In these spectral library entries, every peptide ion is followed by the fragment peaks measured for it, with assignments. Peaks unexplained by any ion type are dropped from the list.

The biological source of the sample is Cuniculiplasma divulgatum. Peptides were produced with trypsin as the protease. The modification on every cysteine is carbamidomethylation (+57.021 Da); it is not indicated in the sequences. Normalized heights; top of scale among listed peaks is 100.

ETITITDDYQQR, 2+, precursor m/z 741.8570
175.116 4 y1
213.084 1 b2-18
231.094 2 b2
326.169 2 b3-18
427.217 5 b4-18
445.225 2 b4
540.303 3 b5-18
594.297 1 y4
709.336 2 y5
732.845 2 precursor-18^2
733.354 2 precursor-17^2
824.357 5 y6
925.406 34 y7
1038.489 8 y8
1139.538 12 y9
1482.710 100 precursor
Est. probability: 0.99

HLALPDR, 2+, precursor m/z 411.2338
223.152 29 a2
251.147 29 b2
370.171 26 y3-17
387.192 13 y3
571.320 86 y5
684.404 100 y6
Est. probability: 0.95